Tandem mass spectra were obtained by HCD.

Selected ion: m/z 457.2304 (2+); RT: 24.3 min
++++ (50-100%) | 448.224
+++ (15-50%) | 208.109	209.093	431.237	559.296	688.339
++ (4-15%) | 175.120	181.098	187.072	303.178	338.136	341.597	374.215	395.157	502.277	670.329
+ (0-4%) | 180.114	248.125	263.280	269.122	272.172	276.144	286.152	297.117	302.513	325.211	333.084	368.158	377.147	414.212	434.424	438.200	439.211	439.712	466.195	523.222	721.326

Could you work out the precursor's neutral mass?
Mass (neutral) 912.446 Da, computed as (m/z − 1.00728) × 2.

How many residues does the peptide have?
Residue count: 9.

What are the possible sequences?
1. QPEGAGAQR (confidence 99%)

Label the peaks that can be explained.
175.12 = y1 | 187.07 = internal EG | 208.11 = b2-H2O | 209.09 = b2-NH3 | 286.15 = y2-NH3 | 303.18 = y2 | 338.14 = b3-NH3 | 374.22 = y3 | 395.16 = b4-NH3 | 414.21 = y4-NH3 | 431.24 = y4 | 448.22 = prec-H2O^2+ | 466.20 = b5-NH3 | 502.28 = y5 | 523.22 = b6-NH3 | 559.30 = y6 | 670.33 = y7-H2O | 688.34 = y7 | 721.33 = b8-H2O

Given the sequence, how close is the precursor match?
Calculation gives m/z 457.2279, hence an error of +5.4 ppm.

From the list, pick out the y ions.
y1, y2, y3, y4, y5, y6 and y7.

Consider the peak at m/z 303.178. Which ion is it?
At m/z 303.178 the ion is y2, which denotes the last 2 residues (QR), charge 1+.